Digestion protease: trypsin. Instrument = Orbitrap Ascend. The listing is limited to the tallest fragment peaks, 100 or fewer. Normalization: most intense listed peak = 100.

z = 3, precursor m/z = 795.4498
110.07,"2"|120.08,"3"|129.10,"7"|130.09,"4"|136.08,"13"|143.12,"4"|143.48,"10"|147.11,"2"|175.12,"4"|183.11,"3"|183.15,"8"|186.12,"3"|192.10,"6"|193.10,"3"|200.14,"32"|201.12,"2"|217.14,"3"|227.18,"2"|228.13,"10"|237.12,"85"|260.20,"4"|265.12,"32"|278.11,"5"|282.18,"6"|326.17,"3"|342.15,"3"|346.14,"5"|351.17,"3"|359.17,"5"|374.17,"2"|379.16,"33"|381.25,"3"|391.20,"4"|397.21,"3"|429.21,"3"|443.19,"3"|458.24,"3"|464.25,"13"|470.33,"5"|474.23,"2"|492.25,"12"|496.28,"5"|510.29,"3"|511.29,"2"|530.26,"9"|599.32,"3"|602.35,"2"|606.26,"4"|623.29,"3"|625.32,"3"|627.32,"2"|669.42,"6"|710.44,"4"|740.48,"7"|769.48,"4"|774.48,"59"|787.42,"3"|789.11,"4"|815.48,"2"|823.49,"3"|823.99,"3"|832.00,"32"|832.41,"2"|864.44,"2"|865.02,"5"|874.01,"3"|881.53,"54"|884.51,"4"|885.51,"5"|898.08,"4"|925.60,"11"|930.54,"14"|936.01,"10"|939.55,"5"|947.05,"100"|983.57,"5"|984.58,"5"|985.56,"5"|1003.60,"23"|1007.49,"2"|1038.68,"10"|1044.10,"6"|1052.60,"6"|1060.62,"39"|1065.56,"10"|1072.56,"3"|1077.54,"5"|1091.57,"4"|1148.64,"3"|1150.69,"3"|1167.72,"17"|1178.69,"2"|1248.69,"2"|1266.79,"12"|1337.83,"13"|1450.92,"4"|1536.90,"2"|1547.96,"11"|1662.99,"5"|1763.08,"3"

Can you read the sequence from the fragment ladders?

Precursor (3+) at m/z 795.4498: neutral mass 2383.328 Da.

y series, reading in from the C-terminus, initial value water plus a proton (19.018):
y1 147.11: +128.09 = K
y2 260.20: +113.09 = L/I
y4 470.33: +210.13 = a gap that may be L/I + P (this step gives no order)
y6 740.48: +270.15 = a gap that may be N + R (this step gives no order)
y7 925.60: +185.12 = K(+57.02)
y8 1038.68: +113.08 = L/I
y9 1167.72: +129.04 = E
y10 1266.79: +99.07 = V
y11 1337.83: +71.04 = A
y12 1450.92: +113.09 = L/I
y13 1547.96: +97.04 = P
y14 1662.99: +115.03 = D
Remaining mass between the last y ion and MH+: 721.34 = residues left unassigned

With a proton (1.007) as the starting point, the b ladder from the N-terminus reads:
b2 265.12: +264.11 = a gap that may be T + Y (this step gives no order)
b3 379.16: +114.04 = N
b4 492.25: +113.09 = L/I
b5 623.29: +131.04 = M

b 623.29 plus y 1662.99 differs from the neutral mass plus two protons by 99.06 = V

These singly charged ions give only part of the sequence: [264.11]NLMVDPLAVELK[Carbamidomethyl][270.15][210.13]LK. L = Leu or Ile.

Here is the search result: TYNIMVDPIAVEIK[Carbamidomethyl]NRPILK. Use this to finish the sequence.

264.11 Da is TY, whose residues add up to 264.111.
270.15 Da is NR, whose residues add up to 270.144.
210.13 Da is PI, whose residues add up to 210.137.
The whole peptide comes to 2383.330 Da, against 2383.328 measured.

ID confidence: 0.90
Ion assignments: 147.11: y1 | 260.20: y2 | 470.33: y4 | 740.48: y6 | 925.60: y7 | 1038.68: y8 | 1167.72: y9 | 1266.79: y10 | 1337.83: y11 | 669.42: y11 2+ | 1450.92: y12 | 1547.96: y13 | 774.48: y13 2+ | 1662.99: y14 | 832.00: y14 2+ | 881.53: y15 2+ | 947.05: y16 2+ | 1003.60: y17 2+ | 1060.62: y18 2+ | 265.12: b2 | 379.16: b3 | 492.25: b4 | 623.29: b5 | 129.10: y1-H2O | 130.09: y1-NH3 | 1150.69: y9-NH3 | 823.49: y14-NH3 2+ | 474.23: b4-H2O | 606.26: b5-NH3 | 237.12: a2 | 351.17: a3 | 464.25: a4 | 200.14: int. NI-CO | 227.18: int. IL | 228.13: int. NI | 278.11: int. YN | 282.18: int. PIA | 326.17: int. DPI | 346.14: int. MVD | 359.17: int. NIM | 381.25: int. PIAV | 391.20: int. YNI | 397.21: int. DPIA | 443.19: int. MVDP | 458.24: int. NIMV | 510.29: int. PIAVE | 136.08: immonium Y | 823.99: y14-NH3 2+ iso1